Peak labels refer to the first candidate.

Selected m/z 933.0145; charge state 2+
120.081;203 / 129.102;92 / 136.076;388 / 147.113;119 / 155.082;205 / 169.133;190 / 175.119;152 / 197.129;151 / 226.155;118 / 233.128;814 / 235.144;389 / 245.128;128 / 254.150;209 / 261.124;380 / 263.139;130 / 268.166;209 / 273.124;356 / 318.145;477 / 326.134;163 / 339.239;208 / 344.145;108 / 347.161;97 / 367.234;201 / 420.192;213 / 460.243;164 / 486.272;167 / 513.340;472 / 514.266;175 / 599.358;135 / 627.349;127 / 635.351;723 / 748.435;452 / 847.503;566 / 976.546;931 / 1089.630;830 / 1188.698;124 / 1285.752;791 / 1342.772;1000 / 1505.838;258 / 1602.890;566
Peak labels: y1 +R at 175.119, y5 at 635.351, y6 +L at 748.435, y7 +V at 847.503, y8 +E at 976.546, y9 +L at 1089.630, y10 +V at 1188.698, y11 +P at 1285.752, y12 +G at 1342.772, y13 +Y at 1505.838, y14 +P at 1602.890, b2 +YV at 263.139, b2-H2O at 245.128, a2 at 235.144, internal-GP at 155.082, internal-VP-CO at 169.133, internal-VP at 197.129, internal-PY-CO at 233.128, internal-GPV at 254.150, internal-PY at 261.124, internal-PYG at 318.145, internal-GPVL at 367.234, internal-PYGPV at 514.266, internal-PYGPVL at 627.349, Imm-Y at 136.076
Peptide call: YVPYGPVLEVLPYLSR, probability 0.99
PTMs: none; Formula: C91H137N19O23; Theoretical neutral mass: 1864.0135 Da; Error: +0.5 ppm; Matched intensity: 79%; Precursor neutral mass: 1864.014 Da; Order not fixed by the main ion series: Y1-V2, P12-S15

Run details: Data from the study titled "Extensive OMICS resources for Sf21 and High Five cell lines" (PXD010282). Species in the dataset: Spodoptera frugiperda and Trichoplusia ni. Conditions of this sample: strain: Sf21; material: cells; extract: tryptic peptides, high pH reversed-phase prefractionated; method: MaxQuant Andromeda peak list, HCD FTMS. Peptides were generated by digestion with trypsin. Charge deconvolution was applied to those fragments whose charge was readable.